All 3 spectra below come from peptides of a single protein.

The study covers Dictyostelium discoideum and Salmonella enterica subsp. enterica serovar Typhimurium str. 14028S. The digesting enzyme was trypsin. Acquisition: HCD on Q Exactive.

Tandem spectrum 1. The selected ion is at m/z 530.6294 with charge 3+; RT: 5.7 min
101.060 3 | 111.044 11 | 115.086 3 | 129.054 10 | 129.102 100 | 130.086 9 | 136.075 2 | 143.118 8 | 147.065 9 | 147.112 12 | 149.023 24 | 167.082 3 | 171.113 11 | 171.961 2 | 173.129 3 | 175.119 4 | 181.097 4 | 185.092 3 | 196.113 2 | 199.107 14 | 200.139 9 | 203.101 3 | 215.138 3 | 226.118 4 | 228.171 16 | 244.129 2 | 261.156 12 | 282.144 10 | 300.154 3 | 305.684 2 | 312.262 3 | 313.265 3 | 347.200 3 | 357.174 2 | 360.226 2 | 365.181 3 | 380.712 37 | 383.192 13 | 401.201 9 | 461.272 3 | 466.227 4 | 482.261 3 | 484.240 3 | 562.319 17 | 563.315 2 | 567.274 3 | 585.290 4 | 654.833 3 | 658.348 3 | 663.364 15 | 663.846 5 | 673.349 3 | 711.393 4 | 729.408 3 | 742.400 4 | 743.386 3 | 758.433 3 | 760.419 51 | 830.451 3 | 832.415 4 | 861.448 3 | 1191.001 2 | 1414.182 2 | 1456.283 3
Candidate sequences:
1. VKPTTTTTPTTTVNK (prob. 99%)
Fragment annotation:
129.102 y1-H2O
130.086 y1-NH3
147.112 y1
228.171 b2
244.129 y2-NH3
261.156 y2
282.144 int PTT-H2O
300.154 int PTT
305.684 b6-H2O²⁺
360.226 y3
380.712 y7²⁺
401.201 int PTTT
461.272 y4
562.319 y5
663.364 y6
673.349 y13-NH3²⁺
729.408 b7
742.400 y7-H2O
743.386 y7-NH3
760.419 y7
830.451 b8

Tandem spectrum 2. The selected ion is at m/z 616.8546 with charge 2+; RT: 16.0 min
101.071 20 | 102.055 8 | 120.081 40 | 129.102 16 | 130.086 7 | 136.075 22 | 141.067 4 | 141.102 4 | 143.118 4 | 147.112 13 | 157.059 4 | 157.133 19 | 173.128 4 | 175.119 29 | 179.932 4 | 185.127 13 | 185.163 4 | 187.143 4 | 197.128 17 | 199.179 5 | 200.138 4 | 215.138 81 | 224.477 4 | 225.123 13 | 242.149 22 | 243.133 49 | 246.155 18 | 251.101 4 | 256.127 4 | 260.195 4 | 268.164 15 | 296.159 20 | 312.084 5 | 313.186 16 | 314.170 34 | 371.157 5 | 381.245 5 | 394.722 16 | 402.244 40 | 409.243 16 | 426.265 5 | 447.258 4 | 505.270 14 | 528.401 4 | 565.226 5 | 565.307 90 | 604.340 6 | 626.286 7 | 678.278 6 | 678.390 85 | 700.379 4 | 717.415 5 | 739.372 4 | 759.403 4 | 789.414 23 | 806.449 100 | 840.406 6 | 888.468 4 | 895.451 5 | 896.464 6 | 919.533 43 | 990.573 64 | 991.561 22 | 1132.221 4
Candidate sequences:
1. ELALQIYGVAR (prob. 99%)
Fragment annotation:
101.071 Q immonium
102.055 a1
136.075 Y immonium
157.133 int LA-CO
175.119 y1
185.127 int LA
215.138 a2
225.123 b2-H2O
242.149 int LQ
243.133 b2
246.155 y2
296.159 b3-H2O
313.186 int ALQ
314.170 b3
402.244 y4
409.243 b4-H2O
565.307 y5
678.390 y6
789.414 y7-NH3
806.449 y7
919.533 y8
990.573 y9

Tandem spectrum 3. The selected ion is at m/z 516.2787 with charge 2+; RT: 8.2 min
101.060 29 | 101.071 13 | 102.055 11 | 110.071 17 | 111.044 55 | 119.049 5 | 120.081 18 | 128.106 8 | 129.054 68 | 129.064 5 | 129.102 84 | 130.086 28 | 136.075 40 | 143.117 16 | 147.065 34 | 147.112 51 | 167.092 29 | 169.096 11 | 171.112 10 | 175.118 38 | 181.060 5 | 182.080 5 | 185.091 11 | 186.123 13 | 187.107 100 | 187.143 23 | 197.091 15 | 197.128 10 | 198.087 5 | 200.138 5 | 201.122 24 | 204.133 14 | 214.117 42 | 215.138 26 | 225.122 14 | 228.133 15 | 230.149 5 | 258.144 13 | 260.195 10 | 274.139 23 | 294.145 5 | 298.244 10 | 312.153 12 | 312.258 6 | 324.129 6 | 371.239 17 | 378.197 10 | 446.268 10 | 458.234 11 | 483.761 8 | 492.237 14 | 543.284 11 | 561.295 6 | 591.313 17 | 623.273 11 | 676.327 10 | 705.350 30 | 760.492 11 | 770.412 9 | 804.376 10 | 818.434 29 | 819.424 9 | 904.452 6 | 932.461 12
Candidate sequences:
1. VNLNVNSSGK (prob. 99%)
Fragment annotation:
129.102 y1-H2O
130.086 y1-NH3
147.112 y1
186.123 a2
187.107 y2-NH3
197.091 b2-NH3
204.133 y2
214.117 b2
274.139 y3-NH3
378.197 y4
492.237 y5
591.313 y6
705.350 y7
818.434 y8

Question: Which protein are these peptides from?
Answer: Probable ATP-dependent RNA helicase ddx18 (ddx18, Q54S03, Dictyostelium discoideum).

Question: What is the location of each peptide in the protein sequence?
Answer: VKPTTTTTPTTTVNK (6-20), ELALQIYGVAR (202-212), VNLNVNSSGK (561-570).

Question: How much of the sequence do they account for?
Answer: The peptides include 36 of the 602 residues of the protein (6%).